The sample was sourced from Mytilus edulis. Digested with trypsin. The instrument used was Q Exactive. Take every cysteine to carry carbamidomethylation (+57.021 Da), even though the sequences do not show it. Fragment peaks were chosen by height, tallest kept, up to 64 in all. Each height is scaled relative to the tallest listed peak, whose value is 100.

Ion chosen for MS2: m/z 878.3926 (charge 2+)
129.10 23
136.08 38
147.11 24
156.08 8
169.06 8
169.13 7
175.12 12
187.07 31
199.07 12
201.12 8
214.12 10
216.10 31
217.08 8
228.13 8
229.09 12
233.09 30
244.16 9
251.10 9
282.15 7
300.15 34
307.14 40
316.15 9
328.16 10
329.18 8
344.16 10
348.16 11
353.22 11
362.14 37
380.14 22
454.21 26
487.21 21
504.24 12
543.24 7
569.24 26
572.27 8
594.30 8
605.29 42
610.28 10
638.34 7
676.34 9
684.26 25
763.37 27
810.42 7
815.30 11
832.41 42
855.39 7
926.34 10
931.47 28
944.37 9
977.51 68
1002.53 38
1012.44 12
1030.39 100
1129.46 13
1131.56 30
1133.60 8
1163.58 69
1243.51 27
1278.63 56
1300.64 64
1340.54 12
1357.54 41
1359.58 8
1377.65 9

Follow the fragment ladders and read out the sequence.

Precursor m/z 878.3926, charge 2+, neutral mass 1754.771 Da.

y series | from C-terminus | start H2O + H+ (19.018):
y1 147.11: +128.09 = K
y2 307.14: +160.03 = C(+57.02)
y3 454.21: +147.07 = F
y4 569.24: +115.03 = D
y5 684.26: +115.02 = D
y6 815.30: +131.04 = M
y8 1030.39: +215.09 = a gap that could be N + T, or Q + S
y9 1129.46: +99.07 = V
y10 1243.51: +114.05 = N
y11 1357.54: +114.03 = N
Step from the final y ion to the whole peptide (MH+): 398.24 = an unresolved gap

b ladder from the N-terminus, baseline proton = 1.007:
b? 187.07: +186.06 = a gap that could be W, or A + D, or E + G
b? 300.15: +113.08 = L/I

Joining the ladders at b 300.15 and y 1357.54: 99.10 = V

These singly charged ions give only part of the sequence: [186.06 Da]LVNNV[215.09 Da]MDDFCK. Read L as L or I.

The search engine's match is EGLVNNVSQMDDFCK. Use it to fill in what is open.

- EG: calculated 186.064, observed 186.06
- SQ: calculated 215.091, observed 215.09
Whole peptide: calculated 1754.760 Da, measured 1754.771.

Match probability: 0.90
Peak annotations: y1 (147.11); y2 (307.14); y3 (454.21); y4 (569.24); y5 (684.26); y6 (815.30); y8 (1030.39); y9 (1129.46); y10 (1243.51); y11 (1357.54); b2 (187.07); b3 (300.15); y1-18 (129.10); y7-17 (926.34); b2-18 (169.06); b3-18 (282.15); b6-17 (610.28); internal VNN (328.16)